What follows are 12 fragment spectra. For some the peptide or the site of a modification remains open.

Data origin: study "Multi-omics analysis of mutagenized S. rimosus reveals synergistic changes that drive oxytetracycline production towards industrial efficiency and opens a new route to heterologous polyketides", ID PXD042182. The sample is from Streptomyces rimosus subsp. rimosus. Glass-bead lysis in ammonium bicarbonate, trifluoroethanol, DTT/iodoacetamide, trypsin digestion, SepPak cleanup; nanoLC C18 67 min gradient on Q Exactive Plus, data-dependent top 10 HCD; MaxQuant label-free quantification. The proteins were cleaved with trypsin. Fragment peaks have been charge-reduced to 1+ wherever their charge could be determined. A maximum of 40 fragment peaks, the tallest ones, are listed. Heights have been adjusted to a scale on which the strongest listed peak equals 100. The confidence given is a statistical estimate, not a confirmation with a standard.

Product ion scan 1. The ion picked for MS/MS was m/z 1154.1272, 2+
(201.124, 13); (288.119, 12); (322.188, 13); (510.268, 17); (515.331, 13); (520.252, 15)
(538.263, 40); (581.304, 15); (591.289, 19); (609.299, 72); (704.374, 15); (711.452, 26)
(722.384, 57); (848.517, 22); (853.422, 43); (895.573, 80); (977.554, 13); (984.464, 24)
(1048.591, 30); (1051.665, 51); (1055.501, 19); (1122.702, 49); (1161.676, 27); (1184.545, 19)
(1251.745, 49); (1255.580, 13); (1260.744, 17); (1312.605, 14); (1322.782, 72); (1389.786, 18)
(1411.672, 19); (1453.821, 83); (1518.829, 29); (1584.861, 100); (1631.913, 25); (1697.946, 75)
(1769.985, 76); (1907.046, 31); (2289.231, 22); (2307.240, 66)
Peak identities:
515.331: y5
895.573: y9
1051.665: y11
1122.702: y12
1251.745: y13
1322.782: y14
1453.821: y15
1584.861: y16
1697.946: y17
288.119: b3
538.263: b5
609.299: b6
722.384: b7
853.422: b8
984.464: b9
1055.501: b10
1184.545: b11
1255.580: b12
1312.605: b13
1411.672: b14
520.252: b5-18
591.289: b6-18
704.374: b7-18
510.268: a5
581.304: a6
322.188: int AIH
Proposed peptide: ESAIHALMMAEAGVPVLAGLVAR via the M+1 peak
Confidence: almost certain, 99%

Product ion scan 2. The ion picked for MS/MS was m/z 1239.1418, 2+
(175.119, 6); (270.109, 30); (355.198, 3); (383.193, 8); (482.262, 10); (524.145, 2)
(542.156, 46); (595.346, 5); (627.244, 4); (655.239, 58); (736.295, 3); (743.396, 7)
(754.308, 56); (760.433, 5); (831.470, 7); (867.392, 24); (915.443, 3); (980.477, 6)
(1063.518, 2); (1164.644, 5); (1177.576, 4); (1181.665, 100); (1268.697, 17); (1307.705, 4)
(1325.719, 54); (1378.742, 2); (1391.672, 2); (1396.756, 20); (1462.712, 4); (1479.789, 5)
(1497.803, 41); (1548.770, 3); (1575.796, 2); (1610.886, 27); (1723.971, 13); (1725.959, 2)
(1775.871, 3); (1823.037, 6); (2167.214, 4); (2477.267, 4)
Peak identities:
175.119: y1
760.433: y7
831.470: y8
1181.665: y12
1268.697: y13
1325.719: y14
1396.756: y15
1497.803: y16
1610.886: y17
1723.971: y18
1823.037: y19
542.156: b5
655.239: b6
754.308: b7
867.392: b8
980.477: b9
1164.644: y12-17
1307.705: y14-18
1378.742: y15-18
1479.789: y16-18
524.145: b5-18
736.295: b7-18
1063.518: b10-18
627.244: a6
2477.267: prec
270.109: int PGD
383.193: int PGDI
482.262: int PGDIV
595.346: int PGDIVI
Proposed peptide: C(+39.99)EPGDIVIITAGSPPGVAGTTNLVR
Confidence: more likely than not, 70%
Competing matches: anything else (less likely, 30%)

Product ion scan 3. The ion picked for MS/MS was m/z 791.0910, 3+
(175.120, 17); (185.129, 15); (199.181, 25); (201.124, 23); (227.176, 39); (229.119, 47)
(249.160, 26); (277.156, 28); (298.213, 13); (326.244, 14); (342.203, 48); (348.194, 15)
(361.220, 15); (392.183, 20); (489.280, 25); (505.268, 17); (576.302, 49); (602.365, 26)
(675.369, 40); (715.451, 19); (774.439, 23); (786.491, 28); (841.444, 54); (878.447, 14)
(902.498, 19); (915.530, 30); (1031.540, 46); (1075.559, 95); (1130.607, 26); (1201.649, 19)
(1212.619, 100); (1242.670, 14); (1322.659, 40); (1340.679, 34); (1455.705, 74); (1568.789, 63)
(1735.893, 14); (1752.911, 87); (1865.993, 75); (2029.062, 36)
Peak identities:
175.120: y1
361.220: y3
489.280: y4
602.365: y5
715.451: y6
786.491: y7
915.530: y8
1075.559: y9
1212.619: y10
1340.679: y11
1568.789: y13
841.444: y14(2+)
1752.911: y15
1865.993: y16
2029.062: y17
229.119: b2
342.203: b3
505.268: b4
1322.659: y11-18
1735.893: y15-17
201.124: a2
185.129: int LA
199.181: int LL-28
227.176: int LL
249.160: int LY-28
277.156: int LY
298.213: int LAL
348.194: int YLA
392.183: int DLY
Proposed peptide: LDLYLALLDQHC(+57.02)EALLQSVR via the M+1 peak
Confidence: almost certain, 99%

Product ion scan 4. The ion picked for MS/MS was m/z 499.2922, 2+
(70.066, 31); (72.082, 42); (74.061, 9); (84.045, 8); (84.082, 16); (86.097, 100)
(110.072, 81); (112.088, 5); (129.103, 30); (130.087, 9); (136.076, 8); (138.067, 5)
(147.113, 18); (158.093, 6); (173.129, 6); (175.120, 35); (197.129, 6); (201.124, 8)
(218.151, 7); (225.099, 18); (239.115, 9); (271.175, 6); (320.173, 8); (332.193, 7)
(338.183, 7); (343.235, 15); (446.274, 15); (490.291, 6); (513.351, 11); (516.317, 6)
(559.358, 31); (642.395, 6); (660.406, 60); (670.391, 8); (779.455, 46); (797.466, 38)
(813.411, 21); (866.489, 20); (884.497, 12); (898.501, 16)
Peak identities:
175.120: y1
446.274: y4
559.358: y5
660.406: y6
797.466: y7
884.497: y8
201.124: b2
338.183: b3
158.093: y1-17
271.175: y2-17
642.395: y6-18
779.455: y7-18
866.489: y8-18
173.129: a2
490.291: prec-18(2+)
225.099: int SH
239.115: int HT
74.061: imm T
86.097: imm L/I
110.072: imm H
112.088: imm R-17
Proposed peptide: LSHTLSALR
Confidence: almost certain, 99%

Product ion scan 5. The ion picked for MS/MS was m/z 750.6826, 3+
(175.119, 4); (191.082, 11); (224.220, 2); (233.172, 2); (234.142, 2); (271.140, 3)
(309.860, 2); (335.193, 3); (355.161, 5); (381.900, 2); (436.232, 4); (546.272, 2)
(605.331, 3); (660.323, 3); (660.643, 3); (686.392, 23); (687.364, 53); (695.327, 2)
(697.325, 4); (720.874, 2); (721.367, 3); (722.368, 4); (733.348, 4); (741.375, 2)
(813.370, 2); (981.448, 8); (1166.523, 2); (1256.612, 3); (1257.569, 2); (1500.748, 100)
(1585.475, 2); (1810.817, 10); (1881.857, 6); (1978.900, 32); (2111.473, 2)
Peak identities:
234.142: y2
335.193: y3
695.327: y7
981.448: y10
1166.523: y12
1810.817: y19
1881.857: y20
1978.900: y21
271.140: b3
733.348: b16-18(2+)
355.161: int PAAD
Proposed peptide: AAQPAADSGADKGQQSASSADTSK via the M+1 peak
Confidence: highly likely, 90%

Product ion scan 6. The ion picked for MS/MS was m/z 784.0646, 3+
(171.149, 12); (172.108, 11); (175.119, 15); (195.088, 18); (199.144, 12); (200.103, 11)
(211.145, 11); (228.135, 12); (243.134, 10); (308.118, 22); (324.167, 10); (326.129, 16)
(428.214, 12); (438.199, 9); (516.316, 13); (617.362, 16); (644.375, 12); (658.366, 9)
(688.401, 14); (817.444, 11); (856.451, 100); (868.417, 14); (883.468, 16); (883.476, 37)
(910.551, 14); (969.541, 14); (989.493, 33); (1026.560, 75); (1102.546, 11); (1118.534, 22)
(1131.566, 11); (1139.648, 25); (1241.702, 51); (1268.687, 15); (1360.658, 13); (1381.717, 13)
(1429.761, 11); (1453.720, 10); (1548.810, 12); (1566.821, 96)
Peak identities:
516.316: y6
617.362: y7
688.401: y8
817.444: y9
989.493: y11
1118.534: y12
1360.658: y14
200.103: b2
1102.546: b22(2+)
172.108: a2
Proposed peptide: QASSVFEKLELEGDEATGAAAVK
Confidence: highly likely, 90%

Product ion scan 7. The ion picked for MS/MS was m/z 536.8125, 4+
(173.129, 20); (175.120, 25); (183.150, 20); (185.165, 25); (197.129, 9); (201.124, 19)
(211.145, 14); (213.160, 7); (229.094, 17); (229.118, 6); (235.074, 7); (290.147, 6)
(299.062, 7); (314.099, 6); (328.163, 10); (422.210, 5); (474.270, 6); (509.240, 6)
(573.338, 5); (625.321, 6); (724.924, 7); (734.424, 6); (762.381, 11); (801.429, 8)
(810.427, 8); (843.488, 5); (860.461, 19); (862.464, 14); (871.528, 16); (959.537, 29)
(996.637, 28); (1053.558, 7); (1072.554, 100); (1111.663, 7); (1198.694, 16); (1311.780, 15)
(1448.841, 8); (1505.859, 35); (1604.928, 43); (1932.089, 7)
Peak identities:
175.120: y1
996.637: y9
1111.663: y10
1198.694: y11
1311.780: y12
1448.841: y13
724.924: y13(2+)
1505.859: y14
1604.928: y15
1932.089: y18
213.160: b2
185.165: a2
328.163: int VNN
Proposed peptide: LVNNVVGHLSN(+0.98)GVSRPVLLR
Confidence: highly likely, 85%
Competing matches: anything else (less likely, 15%)

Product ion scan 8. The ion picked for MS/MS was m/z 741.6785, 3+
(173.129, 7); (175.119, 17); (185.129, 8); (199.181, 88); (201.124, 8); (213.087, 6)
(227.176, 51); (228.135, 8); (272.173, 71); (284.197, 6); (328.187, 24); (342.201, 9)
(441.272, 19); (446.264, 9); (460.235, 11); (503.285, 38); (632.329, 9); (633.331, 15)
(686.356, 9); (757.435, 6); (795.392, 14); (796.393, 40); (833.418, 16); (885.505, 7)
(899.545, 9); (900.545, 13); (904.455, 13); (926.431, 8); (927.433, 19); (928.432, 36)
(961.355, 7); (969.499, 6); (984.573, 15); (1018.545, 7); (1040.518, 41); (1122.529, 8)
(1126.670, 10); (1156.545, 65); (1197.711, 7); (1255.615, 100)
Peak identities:
175.119: y1
272.173: y2
833.418: y7
904.455: y8
796.393: y14-18(2+)
213.087: b4-17(2+)
961.355: b9-18
Proposed peptide: TN(-17.03)DKDGYDSVQIAFGEIDPR
Confidence: less likely, 30%
Competing matches: anything else (more likely than not, 70%)

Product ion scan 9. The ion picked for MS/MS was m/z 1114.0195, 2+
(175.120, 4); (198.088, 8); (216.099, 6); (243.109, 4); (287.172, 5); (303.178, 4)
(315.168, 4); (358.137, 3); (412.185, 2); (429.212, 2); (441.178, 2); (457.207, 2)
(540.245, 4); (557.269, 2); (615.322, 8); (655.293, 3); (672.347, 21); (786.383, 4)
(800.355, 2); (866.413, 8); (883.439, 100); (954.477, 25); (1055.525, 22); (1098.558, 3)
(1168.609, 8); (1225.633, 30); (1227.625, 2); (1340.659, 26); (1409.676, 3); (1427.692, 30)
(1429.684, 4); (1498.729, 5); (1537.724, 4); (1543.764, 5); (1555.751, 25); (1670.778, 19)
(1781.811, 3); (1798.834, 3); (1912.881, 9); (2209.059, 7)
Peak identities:
175.120: y1
303.178: y2
615.322: y5
672.347: y6
786.383: y7
883.439: y8
954.477: y9
1055.525: y10
1168.609: y11
1225.633: y12
1340.659: y13
1427.692: y14
1498.729: y15
1555.751: y16
1670.778: y17
1798.834: y18
1912.881: y19
216.099: b3
315.168: b4
429.212: b5
557.269: b6
800.355: b9
866.413: y8-17
1409.676: y14-18
1781.811: y18-17
198.088: b3-18
412.185: b5-17
540.245: b6-17
287.172: a4
243.109: int NQ
358.137: int NQD
457.207: int VNQD
Proposed peptide: GSAVNQDGASN(+0.98)GLTAPNGPSQQR
Confidence: almost certain, 99%

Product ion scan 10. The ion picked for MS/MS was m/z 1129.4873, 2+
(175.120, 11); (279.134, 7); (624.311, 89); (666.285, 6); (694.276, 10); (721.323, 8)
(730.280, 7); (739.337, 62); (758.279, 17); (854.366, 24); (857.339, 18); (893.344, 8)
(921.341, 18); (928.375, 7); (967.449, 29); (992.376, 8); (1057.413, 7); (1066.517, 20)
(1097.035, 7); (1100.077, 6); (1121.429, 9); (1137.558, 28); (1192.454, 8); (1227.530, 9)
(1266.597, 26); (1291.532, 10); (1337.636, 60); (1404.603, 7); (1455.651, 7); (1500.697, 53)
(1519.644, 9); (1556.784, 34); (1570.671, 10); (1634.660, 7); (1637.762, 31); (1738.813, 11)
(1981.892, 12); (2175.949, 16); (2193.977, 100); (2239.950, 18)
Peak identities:
175.120: y1
624.311: y6
739.337: y7
854.366: y8
967.449: y9
1066.517: y10
1137.558: y11
1266.597: y12
1337.636: y13
1500.697: y14
1637.762: y15
1738.813: y16
1981.892: y18
758.279: b6
921.341: b7
992.376: b8
1121.429: b9
1192.454: b10
1291.532: b11
1404.603: b12
1519.644: b13
1634.660: b14
721.323: y7-18
694.276: b6-64
857.339: b7-64
1227.530: b11-64
1570.671: b14-64
730.280: a6
893.344: a7
Proposed peptide: M(+15.99)ENETHYAEAVIDN(+0.98)GSFGTR
Confidence: almost certain, 99%

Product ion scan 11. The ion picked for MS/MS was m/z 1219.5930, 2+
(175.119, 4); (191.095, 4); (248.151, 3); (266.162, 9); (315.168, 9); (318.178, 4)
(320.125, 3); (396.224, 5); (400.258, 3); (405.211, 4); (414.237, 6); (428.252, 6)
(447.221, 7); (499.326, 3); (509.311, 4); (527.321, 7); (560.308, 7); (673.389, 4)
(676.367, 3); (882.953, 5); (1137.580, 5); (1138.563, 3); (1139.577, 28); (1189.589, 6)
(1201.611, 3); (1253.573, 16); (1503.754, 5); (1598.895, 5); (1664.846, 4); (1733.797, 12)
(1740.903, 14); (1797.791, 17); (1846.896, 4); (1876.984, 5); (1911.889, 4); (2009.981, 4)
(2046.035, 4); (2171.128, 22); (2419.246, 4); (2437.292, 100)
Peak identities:
318.178: y4
405.211: y5
676.367: y8
1253.573: y15
1797.791: y21
428.252: b5
527.321: b6
1189.589: y15-64
1733.797: y21-64
1846.896: y22-64
509.311: b6-18
400.258: a5
499.326: a6
Proposed peptide: ISAGVVIGDGSDIGGGASTM(+15.99)GTLSGGGK via the M+1 peak
Confidence: highly likely, 90%

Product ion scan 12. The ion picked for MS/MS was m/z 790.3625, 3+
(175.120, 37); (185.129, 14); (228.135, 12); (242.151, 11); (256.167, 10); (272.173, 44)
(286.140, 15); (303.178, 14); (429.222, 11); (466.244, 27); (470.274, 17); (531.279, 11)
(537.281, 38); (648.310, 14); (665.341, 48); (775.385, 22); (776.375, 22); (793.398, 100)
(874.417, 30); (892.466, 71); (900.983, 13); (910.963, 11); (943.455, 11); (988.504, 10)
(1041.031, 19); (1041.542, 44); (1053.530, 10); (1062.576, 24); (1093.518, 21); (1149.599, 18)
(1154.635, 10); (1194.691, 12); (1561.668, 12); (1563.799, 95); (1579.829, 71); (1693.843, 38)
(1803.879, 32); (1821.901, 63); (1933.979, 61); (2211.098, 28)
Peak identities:
175.120: y1
303.178: y2
466.244: y3
537.281: y4
665.341: y5
793.398: y6
892.466: y7
1062.576: y9
1149.599: y10
648.310: y5-17
776.375: y6-17
Proposed peptide: AWGGNGPSAFDC(+57.02)SGLVQQAYQR
Confidence: highly likely, 90%